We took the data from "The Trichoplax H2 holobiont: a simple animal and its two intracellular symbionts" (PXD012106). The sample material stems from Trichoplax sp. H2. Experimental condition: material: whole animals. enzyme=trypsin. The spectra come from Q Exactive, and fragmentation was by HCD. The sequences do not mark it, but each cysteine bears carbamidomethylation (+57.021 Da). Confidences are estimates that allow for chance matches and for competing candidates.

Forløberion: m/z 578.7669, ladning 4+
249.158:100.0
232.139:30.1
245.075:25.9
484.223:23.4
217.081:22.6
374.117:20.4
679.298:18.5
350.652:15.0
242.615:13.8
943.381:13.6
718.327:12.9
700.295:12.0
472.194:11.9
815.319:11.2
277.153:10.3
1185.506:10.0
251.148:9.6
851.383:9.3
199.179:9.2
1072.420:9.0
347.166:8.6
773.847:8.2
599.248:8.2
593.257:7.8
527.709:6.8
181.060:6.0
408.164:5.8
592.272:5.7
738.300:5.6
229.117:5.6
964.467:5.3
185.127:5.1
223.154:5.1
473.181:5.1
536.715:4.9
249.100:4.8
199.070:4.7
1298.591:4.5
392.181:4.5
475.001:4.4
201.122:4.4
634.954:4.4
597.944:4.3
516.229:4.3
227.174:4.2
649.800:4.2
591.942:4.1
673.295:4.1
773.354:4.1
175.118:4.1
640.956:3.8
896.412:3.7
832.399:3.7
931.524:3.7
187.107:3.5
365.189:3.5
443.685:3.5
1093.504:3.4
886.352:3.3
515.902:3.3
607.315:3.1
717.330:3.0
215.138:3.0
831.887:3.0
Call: YIDEEVQHLLEGADTDHDGR (confidence 0.99)
Mods: none; Chemical formula: C97H146N28O38; Precursor error: +1.4 ppm; Bond coverage: 17 of 19; Measured neutral mass: 2311.038 Da
Matched peaks:
y1	175.118
internal-DT-H2O	199.070
internal-LL-CO	199.179
internal-ID-CO	201.122
internal-DT	217.081
internal-HL-CO	223.154
internal-LL	227.174
internal-ID	229.117
y2	232.139
y4^2	242.615
internal-DE	245.075
a2	249.158
internal-HL	251.148
b2	277.153
y3	347.166
y6^2	350.652
internal-VQH	365.189
internal-DEE	374.117
b3	392.181
y7^2	408.164
y8^2	443.685
y9^2	472.194
internal-DEEV	473.181
y4	484.223
y10-H2O^2	527.709
y10^2	536.715
y11^2	593.257
y16^3	597.944
y5	599.248
y17^3	640.956
y12^2	649.800
y18^3	679.298
y6	700.295
y13^2	718.327
y14-H2O^2	773.354
y14-NH3^2	773.847
y7	815.319
y15^2	831.887
y8	886.352
y16^2	896.412
y9	943.381
y10	1072.420
y11	1185.506
y12	1298.591